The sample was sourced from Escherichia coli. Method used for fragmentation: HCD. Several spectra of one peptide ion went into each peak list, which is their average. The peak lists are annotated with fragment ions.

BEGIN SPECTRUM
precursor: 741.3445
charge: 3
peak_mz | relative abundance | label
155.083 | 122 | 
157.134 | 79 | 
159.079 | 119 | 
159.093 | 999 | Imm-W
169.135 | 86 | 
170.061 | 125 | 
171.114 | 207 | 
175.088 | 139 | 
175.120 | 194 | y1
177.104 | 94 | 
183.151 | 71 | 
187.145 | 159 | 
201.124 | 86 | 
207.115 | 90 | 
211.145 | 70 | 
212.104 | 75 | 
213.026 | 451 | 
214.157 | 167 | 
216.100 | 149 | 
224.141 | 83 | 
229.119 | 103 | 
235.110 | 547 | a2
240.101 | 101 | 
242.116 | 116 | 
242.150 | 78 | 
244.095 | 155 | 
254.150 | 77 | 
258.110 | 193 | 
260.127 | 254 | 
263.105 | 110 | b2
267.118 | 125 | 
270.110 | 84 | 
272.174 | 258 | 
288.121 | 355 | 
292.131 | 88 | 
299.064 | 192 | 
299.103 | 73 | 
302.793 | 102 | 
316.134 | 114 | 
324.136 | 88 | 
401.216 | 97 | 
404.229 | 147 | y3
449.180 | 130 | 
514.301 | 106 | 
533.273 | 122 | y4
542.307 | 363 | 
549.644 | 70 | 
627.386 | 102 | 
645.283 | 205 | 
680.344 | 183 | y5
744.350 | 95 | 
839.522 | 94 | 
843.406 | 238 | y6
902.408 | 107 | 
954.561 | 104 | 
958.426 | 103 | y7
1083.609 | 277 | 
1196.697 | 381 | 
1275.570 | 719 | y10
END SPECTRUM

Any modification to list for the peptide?
None to report.

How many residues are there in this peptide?
Number of residues: 17.

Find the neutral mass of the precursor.
It comes to 2221.012 Da, via (m/z − 1.00728) × 3.

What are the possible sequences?
DFWEQLKPGYDYFEQTR
Chance of being right: 0.99
Could also be: nothing close

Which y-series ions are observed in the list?
y1, y3, y4, y5, y6, y7 and y10.

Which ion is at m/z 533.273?
The ion y4 gives the peak at m/z 533.273; it corresponds to the last 4 residues (EQTR), charge 1+.

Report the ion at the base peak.
You are looking at Imm-W at m/z 159.093, which corresponds to the immonium ion of tryptophan.